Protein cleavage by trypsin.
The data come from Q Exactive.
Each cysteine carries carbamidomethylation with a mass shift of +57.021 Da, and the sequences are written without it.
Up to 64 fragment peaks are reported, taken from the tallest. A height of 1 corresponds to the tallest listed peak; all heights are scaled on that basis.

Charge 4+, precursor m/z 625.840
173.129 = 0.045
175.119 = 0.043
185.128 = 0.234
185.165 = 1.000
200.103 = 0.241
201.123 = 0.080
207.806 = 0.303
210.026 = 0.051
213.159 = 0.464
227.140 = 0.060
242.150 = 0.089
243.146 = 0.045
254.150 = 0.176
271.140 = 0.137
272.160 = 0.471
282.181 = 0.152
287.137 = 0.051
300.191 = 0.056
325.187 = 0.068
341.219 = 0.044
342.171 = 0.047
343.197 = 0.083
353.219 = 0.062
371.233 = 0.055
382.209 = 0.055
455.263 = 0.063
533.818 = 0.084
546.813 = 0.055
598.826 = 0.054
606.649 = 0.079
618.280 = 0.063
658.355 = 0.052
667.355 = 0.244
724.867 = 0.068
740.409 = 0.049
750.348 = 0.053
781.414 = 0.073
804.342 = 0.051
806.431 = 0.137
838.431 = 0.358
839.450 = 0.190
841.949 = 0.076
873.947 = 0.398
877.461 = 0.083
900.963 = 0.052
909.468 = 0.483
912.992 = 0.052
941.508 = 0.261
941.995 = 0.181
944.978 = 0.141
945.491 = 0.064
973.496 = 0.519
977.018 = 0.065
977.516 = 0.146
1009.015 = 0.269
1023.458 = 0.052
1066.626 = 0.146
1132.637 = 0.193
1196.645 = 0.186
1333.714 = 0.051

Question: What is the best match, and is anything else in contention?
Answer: VLSALAGAAANLDHPM[+15.9949]LVERPNPK
P(correct): 0.99

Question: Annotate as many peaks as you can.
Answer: 185.165 -> a(2), 973.496 -> y(18)++, 909.468 -> y(16)++, 272.160 -> int LSA, 213.159 -> b(2), 873.947 -> y(15)++, 838.431 -> y(14)++, 1009.015 -> y(19)++, 667.355 -> y(11)++, 200.103 -> int AGA, 185.128 -> int AL, 1132.637 -> y(10)-CH4SO, 1196.645 -> y(10), 254.150 -> int LSA-H2O, 282.181 -> b(3)-H2O, 977.516 -> y(19)-CH4SO++ isotope, 944.978 -> y(17)++, 271.140 -> int AGAA, 806.431 -> y(14)-CH4SO++, 343.197 -> int SALA, 201.123 -> int LS, 606.649 -> y(16)+++, 841.949 -> y(15)-CH4SO++, 781.414 -> y(13)++, 724.867 -> y(12)++, 977.018 -> y(19)-CH4SO++, 945.491 -> b(19)++, 455.263 -> y(4), 353.219 -> b(4)-H2O, 227.140 -> y(2)-NH3, 300.191 -> b(3), 371.233 -> b(4), 598.826 -> y(10)++, 912.992 -> y(17)-CH4SO++, 658.355 -> y(11)-H2O++, 900.963 -> y(16)-NH3++, 1333.714 -> y(11), 740.409 -> y(6), 173.129 -> int LS-CO
Likely also present: AAVVEQFVAASGEDADAAR [z=3] - 175.119 -> y(1), 242.150 -> b(3), 341.219 -> b(4), 618.280 -> y(6), 804.342 -> y(8)